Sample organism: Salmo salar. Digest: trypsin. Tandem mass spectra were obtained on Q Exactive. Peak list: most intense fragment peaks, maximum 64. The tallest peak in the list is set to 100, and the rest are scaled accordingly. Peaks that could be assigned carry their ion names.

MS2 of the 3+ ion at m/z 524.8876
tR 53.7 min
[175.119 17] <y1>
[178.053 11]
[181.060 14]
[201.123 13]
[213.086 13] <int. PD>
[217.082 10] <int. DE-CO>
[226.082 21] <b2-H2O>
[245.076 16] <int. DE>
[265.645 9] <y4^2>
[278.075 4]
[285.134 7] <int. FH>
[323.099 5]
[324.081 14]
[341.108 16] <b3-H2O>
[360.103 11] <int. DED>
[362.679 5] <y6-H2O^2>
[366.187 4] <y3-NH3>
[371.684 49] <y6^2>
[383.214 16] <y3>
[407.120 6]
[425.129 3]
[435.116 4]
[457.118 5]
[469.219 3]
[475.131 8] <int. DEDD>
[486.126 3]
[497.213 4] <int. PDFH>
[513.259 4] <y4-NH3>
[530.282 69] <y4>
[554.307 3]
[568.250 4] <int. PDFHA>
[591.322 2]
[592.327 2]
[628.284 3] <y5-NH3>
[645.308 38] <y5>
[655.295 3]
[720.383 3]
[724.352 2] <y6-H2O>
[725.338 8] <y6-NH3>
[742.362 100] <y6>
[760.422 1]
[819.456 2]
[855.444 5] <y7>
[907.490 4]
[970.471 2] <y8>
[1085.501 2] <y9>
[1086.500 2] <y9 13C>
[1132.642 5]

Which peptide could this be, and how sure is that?
ENDEDDIPDFHAR (90%)

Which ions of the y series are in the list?
y1, y3, y4, y5, y6, y7, y8 and y9.

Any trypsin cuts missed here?
Count: 0.

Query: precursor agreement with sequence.
The calculated m/z is 524.8902, so the error is -5.0 ppm.

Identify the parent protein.
Fibrinogen alpha chain isoform X1 (fga, A0A1S3SBW9), residues 462 to 474.